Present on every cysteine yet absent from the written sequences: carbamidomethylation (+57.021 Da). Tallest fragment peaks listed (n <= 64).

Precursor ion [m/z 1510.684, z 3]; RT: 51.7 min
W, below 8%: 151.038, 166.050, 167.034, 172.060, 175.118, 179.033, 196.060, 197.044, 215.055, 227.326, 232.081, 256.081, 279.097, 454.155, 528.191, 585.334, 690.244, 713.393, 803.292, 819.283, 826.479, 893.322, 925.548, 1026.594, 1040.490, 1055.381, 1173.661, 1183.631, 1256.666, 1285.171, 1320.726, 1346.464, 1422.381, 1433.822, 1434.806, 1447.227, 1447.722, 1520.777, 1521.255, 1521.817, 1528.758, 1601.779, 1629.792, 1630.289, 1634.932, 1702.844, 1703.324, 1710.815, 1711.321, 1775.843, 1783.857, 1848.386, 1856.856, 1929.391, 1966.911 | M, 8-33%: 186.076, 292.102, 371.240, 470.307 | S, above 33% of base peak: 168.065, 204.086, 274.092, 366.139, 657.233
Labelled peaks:
* 175.118 = y1
* 371.240 = y3
* 470.307 = y4
* 585.334 = y5
* 713.393 = y6
* 826.479 = y7
* 925.548 = y8
* 1026.594 = y9
* 1173.661 = y10
* 1320.726 = y11
* 1433.822 = y12
* 168.065 = HexNAc-2H2O oxonium
* 186.076 = HexNAc-H2O oxonium
* 204.086 = HexNAc oxonium
* 274.092 = NeuAc-H2O oxonium
* 292.102 = NeuAc oxonium
* 366.139 = HexHexNAc oxonium
* 528.191 = Hex2HexNAc oxonium
* 657.233 = HexHexNAcNeuAc oxonium
* 1183.631 = Y1(2+)
* 1285.171 = Y2(2+)
* 1447.227 = Y4(2+)
* 1447.722 = Y4(2+) M+1
Leading candidate: VSNQTLSLFFTVLQDVPVR plus an N-glycan near 2367 Da; its composition is open
Confidence: strong
Competing matches: none in contention
Neutral mass: 4529.030 Da

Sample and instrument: Sample conditions: material: plasma. The digest was prepared with trypsin. Fragmentation by HCD.